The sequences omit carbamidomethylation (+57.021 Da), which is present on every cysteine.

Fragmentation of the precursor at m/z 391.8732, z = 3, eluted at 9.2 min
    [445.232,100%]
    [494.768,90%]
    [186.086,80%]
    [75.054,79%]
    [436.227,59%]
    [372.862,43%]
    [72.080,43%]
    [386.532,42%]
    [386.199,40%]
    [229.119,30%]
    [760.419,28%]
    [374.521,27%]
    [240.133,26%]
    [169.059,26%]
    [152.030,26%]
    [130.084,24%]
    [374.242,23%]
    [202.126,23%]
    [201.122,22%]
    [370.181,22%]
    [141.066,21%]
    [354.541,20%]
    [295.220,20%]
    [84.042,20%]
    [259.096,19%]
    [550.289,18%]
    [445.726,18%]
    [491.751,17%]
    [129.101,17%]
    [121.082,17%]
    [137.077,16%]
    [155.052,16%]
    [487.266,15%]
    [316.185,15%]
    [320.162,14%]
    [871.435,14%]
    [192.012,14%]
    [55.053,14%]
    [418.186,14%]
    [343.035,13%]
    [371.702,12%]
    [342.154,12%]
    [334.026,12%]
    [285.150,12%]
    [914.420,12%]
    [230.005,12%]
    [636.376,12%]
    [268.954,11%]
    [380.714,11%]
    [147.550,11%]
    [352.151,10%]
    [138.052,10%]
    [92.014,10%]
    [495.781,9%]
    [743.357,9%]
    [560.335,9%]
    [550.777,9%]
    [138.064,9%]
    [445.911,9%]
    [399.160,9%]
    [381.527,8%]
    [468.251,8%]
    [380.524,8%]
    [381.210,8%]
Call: GQVEEEKGGIK - 0.99
Calculated mass: 1172.6037 Da
Precursor error: -5.1 ppm
Matched intensity: 49%
Backbone bonds with an ion: 5 of 10
Fragment assignments: 72.08 -> V immonium, 129.10 -> y1-H2O, 130.08 -> y1-NH3, 169.06 -> b2-NH3, 186.09 -> b2, 201.12 -> int VE-CO, 229.12 -> int VE, 285.15 -> b3, 371.70 -> y7-H2O^2+, 374.24 -> y4, 380.71 -> y7^2+, 386.20 -> p-NH3^3+, 386.53 -> p-NH3^3+ isotope, 436.23 -> y8-H2O^2+, 445.23 -> y8^2+, 494.77 -> y9^2+, 550.29 -> y10-NH3^2+, 760.42 -> y7, 871.44 -> y8-H2O, 914.42 -> b9

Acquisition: Species: Morus alba. Sample details: material: suspension culture cells; extract: total protein, phenol extraction, tryptic digest. The proteins were cleaved with trypsin. Fragmentation was carried out by CID, with 6550 iFunnel Q-TOF LC/MS as the instrument.